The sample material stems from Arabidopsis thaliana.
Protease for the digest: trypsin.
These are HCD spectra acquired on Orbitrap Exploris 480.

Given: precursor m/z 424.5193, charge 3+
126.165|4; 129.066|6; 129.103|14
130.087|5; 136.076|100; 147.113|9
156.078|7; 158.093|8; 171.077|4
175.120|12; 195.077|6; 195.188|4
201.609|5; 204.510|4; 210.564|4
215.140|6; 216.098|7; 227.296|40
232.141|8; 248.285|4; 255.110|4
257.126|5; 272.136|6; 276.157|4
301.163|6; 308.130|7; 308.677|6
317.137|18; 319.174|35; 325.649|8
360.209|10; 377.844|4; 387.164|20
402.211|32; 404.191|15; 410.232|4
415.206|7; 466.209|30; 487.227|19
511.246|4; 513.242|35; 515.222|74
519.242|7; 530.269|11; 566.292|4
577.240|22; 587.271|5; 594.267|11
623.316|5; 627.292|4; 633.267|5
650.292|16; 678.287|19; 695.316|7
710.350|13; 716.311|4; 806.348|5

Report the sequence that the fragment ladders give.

The precursor has m/z 424.5193 and charge 3+, which gives a neutral mass of 1270.536 Da.

With water plus a proton (19.018) as the starting point, the y ladder from the C-terminus reads:
y1 175.120: +156.102 = R
y2 232.141: +57.021 = G
y3 319.174: +87.033 = S
y4 466.209: +147.035 = M(+15.99)
y5 594.267: +128.058 = Q
The gap from the last y ion to the whole peptide (MH+) is 677.28, which corresponds to a gap, not read here

b ions, from the N-terminus, starting at a proton (1.007):
b2 272.136: +271.129 = a mass that would fit D + R
b3 387.164: +115.028 = D
b4 515.222: +128.058 = Q
b5 678.287: +163.065 = Y
b6 806.348: +128.061 = Q

The steps fix [271.129]DQYQM(ox)SGR, where a mass stands for residues that they leave open.

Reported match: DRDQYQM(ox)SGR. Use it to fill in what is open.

DR weighs 271.128, for the gap of 271.129.
Whole peptide: calculated 1270.536 Da, measured 1270.536.

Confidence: 99%
Assigned peaks:
175.120 → y1
232.141 → y2
319.174 → y3
466.209 → y4
594.267 → y5
272.136 → b2
387.164 → b3
515.222 → b4
678.287 → b5
806.348 → b6
158.093 → y1-NH3
301.163 → y3-H2O
402.211 → y4-CH4SO
530.269 → y5-CH4SO
577.240 → y5-NH3
255.110 → b2-NH3
487.227 → a4
650.292 → a5
136.076 → Y immonium